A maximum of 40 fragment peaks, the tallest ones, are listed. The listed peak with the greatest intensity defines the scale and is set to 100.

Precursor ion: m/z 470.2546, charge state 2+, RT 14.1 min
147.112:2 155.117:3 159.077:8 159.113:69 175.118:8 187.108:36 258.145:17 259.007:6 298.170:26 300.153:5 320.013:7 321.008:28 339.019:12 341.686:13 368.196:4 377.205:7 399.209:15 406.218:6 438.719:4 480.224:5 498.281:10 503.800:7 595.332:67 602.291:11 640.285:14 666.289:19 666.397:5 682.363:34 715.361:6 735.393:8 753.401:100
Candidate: SVASPVSHR 99%
PTMs: none | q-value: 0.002 | Precursor neutral mass: 938.495 Da | Residues whose order the peaks leave open: S1-V2, S7-H8
Interpreted peaks:
- 175.118: y1 +R
- 399.209: y3 +SH
- 498.281: y4 +V
- 595.332: y5 +P
- 298.170: y5 2+
- 682.363: y6 +S
- 341.686: y6 2+
- 753.401: y7 +A
- 377.205: y7 2+
- 187.108: b2 +SV
- 258.145: b3 +A
- 735.393: y7-H2O
- 368.196: y7-H2O 2+
- 159.113: a2
- 159.077: int AS

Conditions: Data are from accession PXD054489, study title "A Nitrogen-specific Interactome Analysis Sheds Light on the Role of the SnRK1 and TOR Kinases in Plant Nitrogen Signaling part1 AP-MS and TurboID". Organism: Arabidopsis thaliana. AP-MS: IgG magnetic bead purification of GSrhino baits, on-bead Trypsin/Lys-C digest. PL-MS: TurboID biotinylation, streptavidin enrichment under denaturing conditions, on-bead digest plus acid elution. Nano-LC on 50 cm µPAC C18 column, Q Exactive DDA top5, positive mode. Experimental condition: strain: PSB-D cell culture; material: cell suspension culture cells. Proteolytic enzyme: trypsin. MS/MS acquired on Q Exactive.